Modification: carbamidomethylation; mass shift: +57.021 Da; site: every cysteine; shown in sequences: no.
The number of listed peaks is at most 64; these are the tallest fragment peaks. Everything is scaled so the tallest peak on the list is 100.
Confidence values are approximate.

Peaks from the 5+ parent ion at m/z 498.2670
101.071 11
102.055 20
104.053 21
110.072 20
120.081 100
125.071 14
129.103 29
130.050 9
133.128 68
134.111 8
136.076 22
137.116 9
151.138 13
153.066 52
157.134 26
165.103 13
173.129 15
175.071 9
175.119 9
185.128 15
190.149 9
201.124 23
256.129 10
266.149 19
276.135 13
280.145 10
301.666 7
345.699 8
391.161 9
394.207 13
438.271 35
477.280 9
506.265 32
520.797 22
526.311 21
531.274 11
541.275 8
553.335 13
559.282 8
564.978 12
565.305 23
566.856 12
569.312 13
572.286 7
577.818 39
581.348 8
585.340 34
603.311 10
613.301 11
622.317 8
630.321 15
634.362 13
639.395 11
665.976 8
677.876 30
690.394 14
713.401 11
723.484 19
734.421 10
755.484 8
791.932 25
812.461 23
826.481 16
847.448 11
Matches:
- SKQNTAFQDLSINSADKIHITR, probability 99%
Modifications: none
Chemical formula: C106H175N33O36
Calculated monoisotopic mass: 2486.2877 Da
Matched intensity: 34%
Protein: Outer kinetochore KNL1 complex subunit KNL1 (KNL1, Q8NG31)
Protein positions: 392-413
Organism: Homo sapiens
Neutral mass: 2486.299 Da
Ion assignments: 175.12 is y1; 526.31 is y4; 639.40 is y5; 477.28 is y8^2+; 520.80 is y9^2+; 577.82 is y10^2+; 634.36 is y11^2+; 677.88 is y12^2+; 734.42 is y13^2+; 791.93 is y14^2+; 559.28 is b5; 280.15 is b5^2+; 630.32 is b6; 847.45 is y15-NH3^2+; 541.28 is b5-H2O; 613.30 is b6-NH3; 391.16 is int FQD; 101.07 is Q immonium; 110.07 is H immonium; 120.08 is F immonium

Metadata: Species: Homo sapiens. Recorded for this sample: extract: whole proteome; method: triplex SILAC (light/medium/heavy), basic reversed-phase fractionation, Q Exactive; silac mix: light DMSO, medium lenalidomide 1 uM, heavy lenalidomide 10 uM; fraction: 09. The protein sample was treated with trypsin for digestion. The fragmentation method was HCD.